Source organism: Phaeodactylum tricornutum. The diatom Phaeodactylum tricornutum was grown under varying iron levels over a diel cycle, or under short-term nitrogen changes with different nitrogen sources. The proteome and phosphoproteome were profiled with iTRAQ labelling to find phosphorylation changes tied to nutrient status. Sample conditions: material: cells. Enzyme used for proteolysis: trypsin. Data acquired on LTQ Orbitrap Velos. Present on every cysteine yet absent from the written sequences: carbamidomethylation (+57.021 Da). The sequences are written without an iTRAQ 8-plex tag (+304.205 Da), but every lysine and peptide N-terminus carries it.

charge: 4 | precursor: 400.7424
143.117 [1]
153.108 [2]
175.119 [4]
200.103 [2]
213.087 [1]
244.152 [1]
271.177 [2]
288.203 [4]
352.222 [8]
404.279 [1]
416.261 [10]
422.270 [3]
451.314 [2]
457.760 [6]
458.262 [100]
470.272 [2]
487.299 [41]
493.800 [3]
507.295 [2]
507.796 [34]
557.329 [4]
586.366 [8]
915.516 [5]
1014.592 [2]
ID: RLEPDVVAQLR
Reliability: 0.99
PTMs: only the fixed ones
Monoisotopic mass: 1598.9411 Da
Precursor mass error: -0.4 ppm
Intensity explained: 92%
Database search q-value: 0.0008
Protein: Chaperone DnaJ C-terminal domain-containing protein (PTTT1_LOCUS18013, A0A8J9X2M7)
Protein positions: 68-78
Observed mass: 1598.940 Da
Assigned peaks:
143.117 [1] = unknown
153.108 [2] = unknown
175.119 [4] = y1
200.103 [2] = internal AQ
213.087 [1] = internal PD
244.152 [1] = y4^2
271.177 [2] = y2-NH3
288.203 [4] = y2
352.222 [8] = b3^2
404.279 [1] = unknown
416.261 [10] = y3
422.270 [3] = unknown
451.314 [2] = unknown
457.760 [6] = unknown
458.262 [100] = b5^2
470.272 [2] = y4-NH3
487.299 [41] = y4
493.800 [3] = unknown
507.295 [2] = unknown
507.796 [34] = b6^2
557.329 [4] = b7^2
586.366 [8] = y5
915.516 [5] = b5
1014.592 [2] = b6